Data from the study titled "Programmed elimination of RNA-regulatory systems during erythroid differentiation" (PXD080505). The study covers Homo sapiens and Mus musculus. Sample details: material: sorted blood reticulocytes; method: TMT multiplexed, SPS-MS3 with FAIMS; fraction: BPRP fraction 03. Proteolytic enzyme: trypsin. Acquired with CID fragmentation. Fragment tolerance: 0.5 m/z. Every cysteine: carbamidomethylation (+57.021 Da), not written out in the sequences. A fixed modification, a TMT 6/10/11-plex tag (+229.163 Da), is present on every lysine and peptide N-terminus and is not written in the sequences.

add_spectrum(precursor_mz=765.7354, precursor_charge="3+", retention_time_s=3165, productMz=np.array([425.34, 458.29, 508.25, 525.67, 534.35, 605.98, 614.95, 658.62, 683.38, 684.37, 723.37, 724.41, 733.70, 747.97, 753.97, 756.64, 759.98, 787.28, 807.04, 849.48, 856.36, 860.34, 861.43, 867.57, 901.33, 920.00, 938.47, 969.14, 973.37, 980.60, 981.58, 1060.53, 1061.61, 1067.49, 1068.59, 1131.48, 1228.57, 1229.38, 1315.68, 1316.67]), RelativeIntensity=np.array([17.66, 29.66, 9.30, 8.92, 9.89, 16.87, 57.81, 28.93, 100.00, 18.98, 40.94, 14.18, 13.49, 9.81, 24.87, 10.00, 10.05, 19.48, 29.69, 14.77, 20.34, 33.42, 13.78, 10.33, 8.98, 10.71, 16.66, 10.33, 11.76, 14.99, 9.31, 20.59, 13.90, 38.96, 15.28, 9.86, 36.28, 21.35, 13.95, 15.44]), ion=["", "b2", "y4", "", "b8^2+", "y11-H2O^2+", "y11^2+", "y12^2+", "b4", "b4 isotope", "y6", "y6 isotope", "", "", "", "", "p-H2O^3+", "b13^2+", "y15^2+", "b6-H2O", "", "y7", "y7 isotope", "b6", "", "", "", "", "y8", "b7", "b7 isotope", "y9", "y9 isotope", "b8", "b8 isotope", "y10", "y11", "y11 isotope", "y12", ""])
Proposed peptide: DLPQPSLSPASLHSQGFER [confident, 99%]
Modified residues: only the fixed ones | Elemental formula: C98[13C]4H160N27[15N]O32 | Monoisotopic mass: 2294.1858 Da | Precursor error: -0.6 ppm | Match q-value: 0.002 | Source protein: Oxysterol-binding protein-related protein 8 (Osbpl8, B9EJ86) | Protein positions: 58-76 | Species: Mus musculus